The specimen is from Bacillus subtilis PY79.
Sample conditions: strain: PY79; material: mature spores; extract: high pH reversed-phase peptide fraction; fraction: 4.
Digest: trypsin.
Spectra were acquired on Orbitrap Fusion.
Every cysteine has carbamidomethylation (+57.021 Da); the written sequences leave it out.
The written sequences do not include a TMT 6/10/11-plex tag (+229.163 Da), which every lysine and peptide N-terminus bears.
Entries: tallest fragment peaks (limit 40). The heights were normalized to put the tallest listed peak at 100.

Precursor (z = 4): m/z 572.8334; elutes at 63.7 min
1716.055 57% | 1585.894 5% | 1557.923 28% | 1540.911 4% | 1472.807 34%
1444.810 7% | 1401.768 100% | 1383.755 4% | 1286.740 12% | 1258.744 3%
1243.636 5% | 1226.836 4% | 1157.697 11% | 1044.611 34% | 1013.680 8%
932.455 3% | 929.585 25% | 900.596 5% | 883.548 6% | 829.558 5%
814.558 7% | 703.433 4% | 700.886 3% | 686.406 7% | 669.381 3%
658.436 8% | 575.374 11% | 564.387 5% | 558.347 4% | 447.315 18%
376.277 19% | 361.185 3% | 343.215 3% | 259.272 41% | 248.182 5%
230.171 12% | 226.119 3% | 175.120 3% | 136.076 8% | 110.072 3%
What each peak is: 230.171 -> tag ion, 376.277 -> y1, 447.315 -> y2, 558.347 -> y3-NH3, 575.374 -> y3, 686.406 -> y4-NH3, 703.433 -> y4, 814.558 -> b3, 929.585 -> b4, 1044.611 -> b5, 1157.697 -> b6, 1258.744 -> a7, 1286.740 -> b7, 1383.755 -> b8-H2O, 1401.768 -> b8, 1444.810 -> a9, 1472.807 -> b9, 1585.894 -> b10
Best hit: NKLN(deam)DLEDALQQAK
Chance of being right: 95%
Alternative assignments: none close
PTMs: deamidation on N4 | Elemental formula: C91[13C]12H173N22[15N]3O32 | Error: +2.3 ppm | Share of listed intensity explained: 60% | Bond coverage: 11 of 13 | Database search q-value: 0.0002 | Protein match: Keratin, type II cytoskeletal 1 (KRT1, P04264) | Species: Homo sapiens | Stretches of unproven order: N1-L3